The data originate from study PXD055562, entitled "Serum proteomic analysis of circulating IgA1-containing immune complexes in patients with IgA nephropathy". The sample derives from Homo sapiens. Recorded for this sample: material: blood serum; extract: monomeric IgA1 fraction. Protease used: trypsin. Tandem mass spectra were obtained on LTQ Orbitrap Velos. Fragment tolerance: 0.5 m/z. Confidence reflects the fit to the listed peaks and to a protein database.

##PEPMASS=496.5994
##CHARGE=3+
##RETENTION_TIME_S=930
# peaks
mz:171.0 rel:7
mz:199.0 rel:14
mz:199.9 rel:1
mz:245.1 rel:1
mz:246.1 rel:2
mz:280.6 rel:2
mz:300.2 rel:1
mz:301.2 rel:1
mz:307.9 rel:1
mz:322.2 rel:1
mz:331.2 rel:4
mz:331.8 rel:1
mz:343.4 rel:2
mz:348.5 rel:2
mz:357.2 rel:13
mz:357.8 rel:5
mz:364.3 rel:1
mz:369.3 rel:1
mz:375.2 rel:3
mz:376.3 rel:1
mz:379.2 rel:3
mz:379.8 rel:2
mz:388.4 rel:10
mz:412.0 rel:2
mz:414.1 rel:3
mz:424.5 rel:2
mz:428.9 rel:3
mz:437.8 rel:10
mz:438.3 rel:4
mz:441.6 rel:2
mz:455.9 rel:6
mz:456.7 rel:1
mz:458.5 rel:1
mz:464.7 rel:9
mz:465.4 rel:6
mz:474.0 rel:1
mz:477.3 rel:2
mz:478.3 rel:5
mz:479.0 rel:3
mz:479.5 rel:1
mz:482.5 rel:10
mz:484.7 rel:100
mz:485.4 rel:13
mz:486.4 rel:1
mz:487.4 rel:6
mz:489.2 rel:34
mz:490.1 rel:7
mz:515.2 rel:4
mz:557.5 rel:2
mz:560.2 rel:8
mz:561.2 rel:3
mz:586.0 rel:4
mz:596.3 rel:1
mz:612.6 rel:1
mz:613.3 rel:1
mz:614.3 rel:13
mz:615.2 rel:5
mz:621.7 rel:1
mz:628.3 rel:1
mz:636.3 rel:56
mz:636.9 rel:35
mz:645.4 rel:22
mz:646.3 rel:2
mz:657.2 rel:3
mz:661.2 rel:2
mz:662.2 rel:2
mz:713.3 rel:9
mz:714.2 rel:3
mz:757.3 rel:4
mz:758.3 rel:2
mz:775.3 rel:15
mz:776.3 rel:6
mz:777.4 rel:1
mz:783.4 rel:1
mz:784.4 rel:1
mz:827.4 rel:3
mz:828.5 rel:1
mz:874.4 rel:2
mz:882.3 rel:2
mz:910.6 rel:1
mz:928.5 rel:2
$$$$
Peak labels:
- y2, 246.1
- y3, 375.2
- y4, 489.2
- y5, 560.2
- y6, 661.2
- y6++, 331.2
- y7, 775.3
- y7++, 388.4
- y8++, 437.8
- y9++, 487.4
- y12++, 645.4
- b2, 199.0
- b5, 515.2
- b6, 614.3
- b7, 713.3
- b7++, 357.2
- b8, 827.4
- b8++, 414.1
- b9++, 464.7
- b13++, 657.2
- y7-H2O, 757.3
- y7-H2O++, 379.2
- y12-H2O++, 636.3
- a2, 171.0
- y4 isotope, 490.1
- y5 isotope, 561.2
- b6 isotope, 615.2
- b7 isotope, 714.2
- y7-H2O isotope, 758.3
- y7 isotope, 776.3
- b8 isotope, 828.5
Proposed sequence: VVTSQVVNTANEAR
Reliability: 99%
PTMs: none
Calculated mass: 1486.7740 Da
Precursor error: +1.6 ppm
Explained intensity: 53%
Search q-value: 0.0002
Observed mass: 1486.776 Da
Residues the ladder does not order: T3-Q5